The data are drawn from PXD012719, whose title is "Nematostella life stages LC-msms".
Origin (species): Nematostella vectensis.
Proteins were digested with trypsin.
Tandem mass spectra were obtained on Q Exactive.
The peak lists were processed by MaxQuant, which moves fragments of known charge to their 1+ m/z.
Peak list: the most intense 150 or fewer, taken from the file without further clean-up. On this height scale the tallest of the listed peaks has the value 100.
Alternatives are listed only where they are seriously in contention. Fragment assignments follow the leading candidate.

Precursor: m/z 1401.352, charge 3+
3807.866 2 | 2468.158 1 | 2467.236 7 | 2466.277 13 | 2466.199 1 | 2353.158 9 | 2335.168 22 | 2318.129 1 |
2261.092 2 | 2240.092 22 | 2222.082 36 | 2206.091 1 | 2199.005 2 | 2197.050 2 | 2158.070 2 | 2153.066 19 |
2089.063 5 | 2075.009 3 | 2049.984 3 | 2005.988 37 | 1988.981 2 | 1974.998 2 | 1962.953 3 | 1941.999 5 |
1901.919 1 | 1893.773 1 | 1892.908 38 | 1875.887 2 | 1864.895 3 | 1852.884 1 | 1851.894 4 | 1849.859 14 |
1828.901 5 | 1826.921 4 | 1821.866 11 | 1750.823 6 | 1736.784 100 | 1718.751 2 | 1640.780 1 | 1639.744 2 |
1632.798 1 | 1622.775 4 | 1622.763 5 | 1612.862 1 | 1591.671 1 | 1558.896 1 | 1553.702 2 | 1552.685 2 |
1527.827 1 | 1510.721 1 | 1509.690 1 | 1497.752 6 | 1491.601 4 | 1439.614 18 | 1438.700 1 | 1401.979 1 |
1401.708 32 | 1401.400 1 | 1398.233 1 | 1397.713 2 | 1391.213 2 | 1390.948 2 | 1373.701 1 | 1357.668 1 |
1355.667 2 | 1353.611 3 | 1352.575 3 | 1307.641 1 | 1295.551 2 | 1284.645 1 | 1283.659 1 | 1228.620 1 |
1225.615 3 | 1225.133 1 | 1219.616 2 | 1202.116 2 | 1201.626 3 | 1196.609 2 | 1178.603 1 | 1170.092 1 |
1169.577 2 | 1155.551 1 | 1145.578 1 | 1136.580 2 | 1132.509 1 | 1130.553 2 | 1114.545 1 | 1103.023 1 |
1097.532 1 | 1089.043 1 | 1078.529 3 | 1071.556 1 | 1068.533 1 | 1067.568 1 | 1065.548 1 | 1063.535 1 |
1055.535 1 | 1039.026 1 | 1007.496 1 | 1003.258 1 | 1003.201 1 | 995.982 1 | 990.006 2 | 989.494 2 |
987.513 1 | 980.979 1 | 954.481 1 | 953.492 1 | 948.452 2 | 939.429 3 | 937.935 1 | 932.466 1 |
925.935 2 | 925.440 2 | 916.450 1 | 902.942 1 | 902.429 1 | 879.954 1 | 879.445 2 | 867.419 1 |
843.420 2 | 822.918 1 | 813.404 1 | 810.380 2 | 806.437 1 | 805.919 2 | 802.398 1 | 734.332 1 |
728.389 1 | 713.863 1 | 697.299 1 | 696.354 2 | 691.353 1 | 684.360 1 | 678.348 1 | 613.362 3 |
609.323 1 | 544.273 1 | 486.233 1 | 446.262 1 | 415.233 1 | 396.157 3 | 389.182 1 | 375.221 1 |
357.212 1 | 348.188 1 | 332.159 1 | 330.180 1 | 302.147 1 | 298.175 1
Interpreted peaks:
- 375.221: y3 +EVK
- 446.262: y4 +A
- 609.323: y5 +Y
- 696.354: y6 +S
- 843.420: y7 +F
- 1132.509: y9 +EC(+57.02)
- 1295.551: y10 +Y
- 1352.575: y11 +G
- 1439.614: y12 +S
- 1552.685: y13 +I
- 1639.744: y14 +S
- 1736.784: y15 +P
- 1849.859: y16 +L
- 925.440: y16²⁺
- 1962.953: y17 +I
- 2049.984: y18 +S
- 2197.050: y19 +F
- 1155.551: y20²⁺ +I
- 1826.921: y32²⁺
- 396.157: b3 +TM(+15.99)F
- 697.299: b6 +PGF
- 810.380: b7 +I
- 939.429: b8 +E
- 1509.690: b13
- 1622.775: b14 +I
- 1750.823: b15 +Q
- 1821.866: b16 +A
- 1892.908: b17 +A
- 2005.988: b18 +I
- 2153.066: b19 +F
- 2240.092: b20 +S
- 2353.158: b21 +I
- 2466.277: b22 +L
- 357.212: y3-H2O
- 678.348: y6-H2O
- 1718.751: y15-H2O
- 332.159: b3-CH4SO
- 486.233: b5-CH4SO
- 867.419: b15-NH3²⁺
- 902.429: b16-H2O²⁺
- 902.942: b16-NH3²⁺
- 1828.901: b17-CH4SO
- 1875.887: b17-NH3
- 937.935: b17-H2O²⁺
- 1941.999: b18-CH4SO
- 1988.981: b18-NH3
- 2089.063: b19-CH4SO
- 1068.533: b19-NH3²⁺
- 2222.082: b20-H2O
- 2335.168: b21-H2O
- 1225.133: b22-NH3²⁺
- 1373.701: b25-NH3²⁺
- 298.175: internal LPS
- 302.147: internal FPG
- 330.180: internal IFS-H2O
- 348.188: internal IFS
- 415.233: internal PGFI
- 544.273: internal PGFIE
- 684.360: internal PHQHAI
- 925.935: y16²⁺ M+1
ID: TM(+15.99)FPGFIEPHQHAIQAAIFSILPSISGYEC(+57.02)FSYAEVK, near certain, 98%
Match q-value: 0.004 | Neutral mass: 4201.034 Da